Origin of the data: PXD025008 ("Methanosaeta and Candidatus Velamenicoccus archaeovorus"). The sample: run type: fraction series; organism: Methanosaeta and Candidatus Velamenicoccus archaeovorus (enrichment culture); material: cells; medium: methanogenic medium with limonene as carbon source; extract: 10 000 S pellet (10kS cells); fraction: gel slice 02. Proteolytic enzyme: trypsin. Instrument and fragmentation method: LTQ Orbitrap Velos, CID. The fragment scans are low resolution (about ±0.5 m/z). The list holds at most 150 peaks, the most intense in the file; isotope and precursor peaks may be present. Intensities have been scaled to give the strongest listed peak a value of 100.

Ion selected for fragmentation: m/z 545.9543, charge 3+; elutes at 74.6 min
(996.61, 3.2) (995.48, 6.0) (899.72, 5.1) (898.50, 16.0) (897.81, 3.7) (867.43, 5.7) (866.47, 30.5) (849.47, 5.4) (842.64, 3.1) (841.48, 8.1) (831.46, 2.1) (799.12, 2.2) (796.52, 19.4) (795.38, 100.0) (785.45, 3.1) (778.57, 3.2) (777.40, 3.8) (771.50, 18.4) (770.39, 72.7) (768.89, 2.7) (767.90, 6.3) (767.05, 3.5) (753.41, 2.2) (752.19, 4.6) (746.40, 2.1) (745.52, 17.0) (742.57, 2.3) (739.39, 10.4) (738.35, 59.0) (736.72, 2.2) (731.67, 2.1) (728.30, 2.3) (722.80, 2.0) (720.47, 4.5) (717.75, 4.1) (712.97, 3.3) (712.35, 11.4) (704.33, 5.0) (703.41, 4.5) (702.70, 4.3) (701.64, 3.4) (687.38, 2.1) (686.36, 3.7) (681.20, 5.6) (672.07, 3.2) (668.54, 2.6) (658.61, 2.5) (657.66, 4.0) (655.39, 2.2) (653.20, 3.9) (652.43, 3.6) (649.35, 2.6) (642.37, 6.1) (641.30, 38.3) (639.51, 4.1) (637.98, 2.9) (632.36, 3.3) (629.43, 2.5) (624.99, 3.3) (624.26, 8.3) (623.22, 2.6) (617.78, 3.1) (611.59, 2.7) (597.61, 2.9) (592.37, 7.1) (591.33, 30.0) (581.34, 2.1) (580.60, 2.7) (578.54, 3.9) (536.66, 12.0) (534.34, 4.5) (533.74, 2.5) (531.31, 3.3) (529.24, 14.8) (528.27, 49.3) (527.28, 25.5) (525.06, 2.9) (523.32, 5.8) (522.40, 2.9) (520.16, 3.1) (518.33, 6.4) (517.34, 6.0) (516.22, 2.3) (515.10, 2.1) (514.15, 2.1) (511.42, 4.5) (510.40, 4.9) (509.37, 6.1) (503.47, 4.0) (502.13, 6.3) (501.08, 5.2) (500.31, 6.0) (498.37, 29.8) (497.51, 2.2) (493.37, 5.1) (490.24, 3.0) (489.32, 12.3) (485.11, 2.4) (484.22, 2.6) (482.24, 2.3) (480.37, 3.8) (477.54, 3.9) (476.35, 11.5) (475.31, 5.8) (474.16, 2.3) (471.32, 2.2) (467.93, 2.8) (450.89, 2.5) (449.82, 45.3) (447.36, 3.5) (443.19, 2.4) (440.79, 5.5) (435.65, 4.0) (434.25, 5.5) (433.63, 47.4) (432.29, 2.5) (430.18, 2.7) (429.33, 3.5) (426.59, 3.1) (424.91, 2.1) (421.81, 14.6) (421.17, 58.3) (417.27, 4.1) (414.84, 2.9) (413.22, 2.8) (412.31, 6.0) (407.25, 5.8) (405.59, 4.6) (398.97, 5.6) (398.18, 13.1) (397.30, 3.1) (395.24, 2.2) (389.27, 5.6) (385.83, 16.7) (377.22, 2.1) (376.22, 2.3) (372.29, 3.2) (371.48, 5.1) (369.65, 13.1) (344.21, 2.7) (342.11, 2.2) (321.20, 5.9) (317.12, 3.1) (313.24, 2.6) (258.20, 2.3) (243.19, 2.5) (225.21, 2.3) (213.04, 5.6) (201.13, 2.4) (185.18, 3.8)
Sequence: VLDSLIEAGFDSLEK
ID confidence: 0.99
Modified residues: none; Calculated mass: 1634.8403 Da; Error: +0.5 ppm; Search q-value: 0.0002; Neutral mass: 1634.841 Da
Annotated peaks: {"795.38": "y_7", "770.39": "b_7", "738.35": "y_6", "421.17": "b_8^2", "528.27": "b_5", "433.63": "y_8^2", "449.82": "b_9^2", "641.30": "b_6", "866.47": "y_8", "591.33": "y_5", "498.37": "y_9^2", "796.52": "y_7 isotope", "771.50": "b_7 isotope", "745.52": "b_14^2", "385.83": "b_7^2", "898.50": "b_9", "529.24": "b_5 isotope", "369.65": "y_6^2", "398.18": "y_7^2", "489.32": "y_9-H2O^2", "476.35": "y_4", "712.35": "y_13^2", "739.39": "y_6 isotope", "624.26": "b_12^2", "841.48": "b_8", "592.37": "y_5 isotope", "642.37": "b_6 isotope", "995.48": "y_9", "867.43": "y_8 isotope", "389.27": "y_3", "477.54": "y_4 isotope", "996.61": "y_9 isotope", "842.64": "b_8 isotope"}